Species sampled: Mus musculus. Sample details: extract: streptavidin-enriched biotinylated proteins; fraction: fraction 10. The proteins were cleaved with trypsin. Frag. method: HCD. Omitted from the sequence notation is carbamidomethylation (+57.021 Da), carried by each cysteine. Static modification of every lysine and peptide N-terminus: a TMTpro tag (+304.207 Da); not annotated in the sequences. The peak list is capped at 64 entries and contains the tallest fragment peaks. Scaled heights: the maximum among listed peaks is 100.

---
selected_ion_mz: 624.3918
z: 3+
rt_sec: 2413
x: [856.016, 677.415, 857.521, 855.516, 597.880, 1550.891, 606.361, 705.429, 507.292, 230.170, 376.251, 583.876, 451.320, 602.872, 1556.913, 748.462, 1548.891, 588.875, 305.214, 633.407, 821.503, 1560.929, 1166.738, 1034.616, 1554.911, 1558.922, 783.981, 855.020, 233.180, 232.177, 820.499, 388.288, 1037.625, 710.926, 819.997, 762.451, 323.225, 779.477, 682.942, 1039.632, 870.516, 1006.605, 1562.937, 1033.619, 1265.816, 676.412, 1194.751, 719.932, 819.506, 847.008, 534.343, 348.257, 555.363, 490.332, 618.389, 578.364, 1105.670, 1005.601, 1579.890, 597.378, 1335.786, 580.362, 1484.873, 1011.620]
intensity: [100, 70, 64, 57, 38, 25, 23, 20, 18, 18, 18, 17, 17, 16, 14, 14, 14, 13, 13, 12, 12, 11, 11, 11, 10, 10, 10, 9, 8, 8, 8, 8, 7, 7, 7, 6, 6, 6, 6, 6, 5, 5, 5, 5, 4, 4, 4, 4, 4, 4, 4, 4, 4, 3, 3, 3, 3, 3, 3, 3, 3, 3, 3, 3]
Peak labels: y1 (451.320), y2 (580.362), y3 (677.415), y4++ (555.363), y5 (1166.738), y5++ (583.876), y6 (1265.816), y6++ (633.407), y7++ (682.942), y8++ (748.462), b1 (376.251), b2 (507.292), b3 (606.361), b4 (705.429), b5 (762.451), b6 (1194.751), b6++ (597.880), b8++ (710.926), b6-H2O++ (588.875), a1 (348.257), a3 (578.364), precursor-H2O+++ (618.389), intact tag (305.214)
Candidates:
1. AMVVGKPEK: 0.99
PTMs: only the fixed ones
Formula: C66[13C]21H150N14[15N]6O21S
Calculated mass: 1870.1532 Da
Precursor mass error: +0.2 ppm
Cleavages seen: 8 of 8
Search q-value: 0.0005
Protein match: Haloacid dehalogenase-like hydrolase domain-containing protein 2 (Hdhd2, Q3UGR5)
Location: 174-182
Order taken from the database: none